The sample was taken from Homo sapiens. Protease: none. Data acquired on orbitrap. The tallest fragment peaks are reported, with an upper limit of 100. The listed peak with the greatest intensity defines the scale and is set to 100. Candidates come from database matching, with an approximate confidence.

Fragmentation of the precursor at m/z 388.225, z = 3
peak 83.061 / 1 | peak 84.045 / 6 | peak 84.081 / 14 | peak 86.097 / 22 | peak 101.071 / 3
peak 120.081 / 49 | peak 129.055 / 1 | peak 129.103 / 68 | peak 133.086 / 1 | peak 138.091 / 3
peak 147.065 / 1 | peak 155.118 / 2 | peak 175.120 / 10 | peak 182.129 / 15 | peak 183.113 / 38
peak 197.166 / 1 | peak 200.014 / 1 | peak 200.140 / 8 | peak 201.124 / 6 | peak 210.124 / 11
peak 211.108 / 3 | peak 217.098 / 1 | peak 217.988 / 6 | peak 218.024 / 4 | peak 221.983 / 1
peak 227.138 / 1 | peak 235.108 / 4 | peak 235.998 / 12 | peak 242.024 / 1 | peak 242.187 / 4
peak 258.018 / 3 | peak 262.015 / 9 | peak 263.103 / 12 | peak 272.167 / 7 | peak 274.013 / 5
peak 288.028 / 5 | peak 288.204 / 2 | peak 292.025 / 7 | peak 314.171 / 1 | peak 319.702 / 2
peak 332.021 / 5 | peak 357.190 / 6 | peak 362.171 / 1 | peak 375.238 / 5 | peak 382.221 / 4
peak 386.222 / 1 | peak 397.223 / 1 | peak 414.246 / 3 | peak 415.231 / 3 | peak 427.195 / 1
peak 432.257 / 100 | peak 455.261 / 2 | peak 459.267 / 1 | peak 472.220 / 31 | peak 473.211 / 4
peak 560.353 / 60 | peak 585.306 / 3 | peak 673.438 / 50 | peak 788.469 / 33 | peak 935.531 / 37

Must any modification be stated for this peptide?
No modifications to list.

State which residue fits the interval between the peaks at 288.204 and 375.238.
That is a gap of 87.034, so it matches serine (S) (residue mass 87.032).

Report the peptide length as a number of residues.
Residues: 10.

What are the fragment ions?
y1 at 175.12, y2 at 288.20, y3 at 375.24, y4 at 432.26, y5 at 560.35, y6 at 673.44, y7 at 788.47, y8 at 935.53, y4-H2O at 414.25, y4-NH3 at 415.23, y5-NH3++ at 272.17, y7-NH3++ at 386.22, y8-H2O++ at 459.27, b2-H2O at 210.12, b2-NH3 at 211.11, b3-H2O at 357.19, b4-H2O at 472.22, b5-H2O at 585.31, a1 at 101.07, a2 at 200.14, parent-H2O+++ at 382.22, SL-H2O internal at 183.11, SL internal at 201.12, FD-CO internal at 235.11, LK internal at 242.19, FD internal at 263.10, VFD internal at 362.17, Q-NH3 immonium at 84.05, K-NH3 immonium at 84.08, L/I immonium at 86.10, F immonium at 120.08

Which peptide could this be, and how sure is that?
QVFDLKGSLR
Conf.: firm